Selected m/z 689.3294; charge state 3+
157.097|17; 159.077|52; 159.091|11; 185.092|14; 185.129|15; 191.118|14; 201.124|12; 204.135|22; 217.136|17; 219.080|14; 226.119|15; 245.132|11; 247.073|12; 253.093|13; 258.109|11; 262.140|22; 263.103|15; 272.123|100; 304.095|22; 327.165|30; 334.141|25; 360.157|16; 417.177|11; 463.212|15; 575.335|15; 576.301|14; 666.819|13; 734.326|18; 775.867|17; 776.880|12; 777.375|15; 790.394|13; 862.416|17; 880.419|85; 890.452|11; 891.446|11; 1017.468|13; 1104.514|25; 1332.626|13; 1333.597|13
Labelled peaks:
mz,ion
262.140,y2 +DK
880.419,y7
1017.468,y8 +H
1104.514,y9 +S
1332.626,y11 +DI
666.819,y11 2+
775.867,y13 2+ +AF
157.097,b2 +VG
272.123,b3 +D
862.416,y7-H2O
304.095,internal-GDM
334.141,internal-AFD
360.157,internal-DMI
417.177,internal-GDMI
Best match: VGDMIAFDISHPC[Carbamidomethyl]LTFDK
Posterior probability: 90%
Runners-up: none
Mods: carbamidomethylation on C13; Theoretical neutral mass: 2064.9649 Da; Mass error: +0.7 ppm; Cleavages seen: 8 of 17; Protein: Enzyme (Rmet_4770, Q1LDZ4); Residues: 385-402; Taxon: Cupriavidus metallidurans; Measured neutral mass: 2064.966 Da; Order not shown by the fragments: V1-G2, M4-I5, A6-F7, D8-I9, P12-F16, D17-K18

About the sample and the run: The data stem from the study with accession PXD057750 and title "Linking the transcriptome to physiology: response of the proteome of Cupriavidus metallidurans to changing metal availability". The biological material was derived from Cupriavidus metallidurans CH34. Recorded for this sample: medium: Tris-buffered mineral salt medium with sodium gluconate. Protein digestion was performed with trypsin. MS instrument: Orbitrap Exploris 480 | fragmentation: HCD.